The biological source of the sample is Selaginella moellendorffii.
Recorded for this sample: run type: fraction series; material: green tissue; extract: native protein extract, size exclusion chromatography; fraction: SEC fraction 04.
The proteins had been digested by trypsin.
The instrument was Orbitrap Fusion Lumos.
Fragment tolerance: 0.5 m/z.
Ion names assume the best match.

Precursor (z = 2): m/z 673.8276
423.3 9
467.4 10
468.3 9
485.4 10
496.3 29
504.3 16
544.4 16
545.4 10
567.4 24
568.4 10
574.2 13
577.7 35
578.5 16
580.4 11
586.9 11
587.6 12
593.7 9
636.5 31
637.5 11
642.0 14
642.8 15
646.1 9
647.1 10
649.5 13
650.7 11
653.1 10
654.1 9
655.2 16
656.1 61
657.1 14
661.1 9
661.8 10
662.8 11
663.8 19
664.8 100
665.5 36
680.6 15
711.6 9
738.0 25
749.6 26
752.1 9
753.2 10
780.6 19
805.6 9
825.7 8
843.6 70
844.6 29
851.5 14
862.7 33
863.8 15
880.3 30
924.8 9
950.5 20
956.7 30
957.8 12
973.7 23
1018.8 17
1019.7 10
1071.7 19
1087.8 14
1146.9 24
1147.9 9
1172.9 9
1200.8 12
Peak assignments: 496.3: y(4), 504.3: b(5), 567.4: y(5), 568.4: y(5) isotope, 586.9: y(10) 2+, 649.5: b(6)-H2O, 664.8: precursor-H2O 2+, 680.6: y(6), 780.6: b(7), 843.6: y(7), 844.6: y(7) isotope, 851.5: b(8), 956.7: y(8), 957.8: y(8) isotope, 1172.9: y(10)
Suggested sequence: SSSELYIADAYK (99%)
Mass error: +0.4 ppm
Share of listed intensity explained: 34%
Backbone bonds with an ion: 6 of 11